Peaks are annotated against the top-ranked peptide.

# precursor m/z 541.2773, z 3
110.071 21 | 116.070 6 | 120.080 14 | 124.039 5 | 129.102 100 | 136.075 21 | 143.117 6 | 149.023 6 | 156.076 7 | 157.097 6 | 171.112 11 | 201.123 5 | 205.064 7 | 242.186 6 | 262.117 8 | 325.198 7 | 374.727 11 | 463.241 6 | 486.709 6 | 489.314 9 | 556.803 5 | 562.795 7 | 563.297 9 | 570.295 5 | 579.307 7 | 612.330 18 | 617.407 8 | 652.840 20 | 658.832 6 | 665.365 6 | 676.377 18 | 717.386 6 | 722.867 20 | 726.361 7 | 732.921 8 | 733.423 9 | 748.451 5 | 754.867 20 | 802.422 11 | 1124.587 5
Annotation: {"y6": 665.365, "y7": 802.422, "y10^2": 579.307, "y11^2": 652.840, "y12^2": 726.361, "y13^2": 754.867, "b2": 171.112, "b11^2": 658.832, "y13-64^2": 722.867, "a2": 143.117, "imm(H)": 110.071, "imm(F)": 120.080}
Ranked matches:
* LGM[+15.9949]FNIQHCKKLSS | 99%
Modified residues: oxidation on M3
Chemical formula: C70H116N20O20S2
Monoisotopic mass: 1620.8116 Da
Precursor mass error: -1.0 ppm
Share of listed intensity explained: 32%
Bond coverage: 7 of 13
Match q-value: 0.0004
Species: Homo sapiens
Measured neutral mass: 1620.810 Da
Apparently also in the isolation window: GVIKVFNDMKVRKS [z=3] - b2 157.097, y4 489.314, y5 617.407, y6 748.451, y9 1124.587

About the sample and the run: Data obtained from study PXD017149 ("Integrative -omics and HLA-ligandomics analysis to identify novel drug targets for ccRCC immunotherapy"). The sample was sourced from Homo sapiens. HLA ligandomics of clear cell renal cell carcinoma tumors, paired non-tumor kidney tissue and benign tissues was used to find tumor-exclusive HLA-presented peptides. These were intersected with ccRCC-enriched pathway genes from transcriptomics to propose immunotherapy targets. Sample conditions: material: tumor tissue; clinical group: clear cell renal cell carcinoma; extract: HLA class II peptides (Tü39 and L243 immunoprecipitation). Protease: none. For these measurements the instrument was LTQ Orbitrap and fragmentation was done by HCD.